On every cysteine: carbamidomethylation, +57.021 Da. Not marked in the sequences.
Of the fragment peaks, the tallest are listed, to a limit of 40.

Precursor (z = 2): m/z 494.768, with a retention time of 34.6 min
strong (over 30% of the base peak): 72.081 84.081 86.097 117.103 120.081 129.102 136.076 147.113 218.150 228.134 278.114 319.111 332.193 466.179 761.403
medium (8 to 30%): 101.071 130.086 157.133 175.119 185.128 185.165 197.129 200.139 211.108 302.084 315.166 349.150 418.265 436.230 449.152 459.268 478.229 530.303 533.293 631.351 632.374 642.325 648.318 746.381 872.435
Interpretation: VQLDDATVK, probability 99%
Modified residues: none | Elemental formula: C42H73N11O16 | Theoretical neutral mass: 987.5237 Da | Share of listed intensity explained: 49% | Bonds covered: 5 of 8 | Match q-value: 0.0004 | From protein: Rab5, RAB family GTPase (Rab5, D7FJC7) | Position in protein: 50-58 | Species: Ectocarpus siliculosus | Order not fixed by the main ion series: V1-Q2, A6-V8
Matched peaks: V immonium (72.081); L/I immonium (86.097); y7 (761.403); b2 (228.134); y1-18 (129.102); y1 (147.113); K-17 immonium (84.081); b2-17 (211.108); y8-18(2+) (436.230); y6 (648.318); y1-17 (130.086); a2 (200.139); y8-17 (872.435); y4 (418.265); Q immonium (101.071); y5 (533.293)

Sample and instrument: Species of origin: Ectocarpus siliculosus. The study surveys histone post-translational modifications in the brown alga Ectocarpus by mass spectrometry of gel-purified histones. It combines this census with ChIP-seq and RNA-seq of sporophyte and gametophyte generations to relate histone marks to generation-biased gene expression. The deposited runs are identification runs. Sample conditions: strain: Ec32; material: histones from isolated nuclei; extract: acid-extracted histones, SDS-PAGE gel band, protease digest. Peptides were produced with trypsin as the protease. Fragmentation by HCD; spectra measured on Q Exactive HF-X.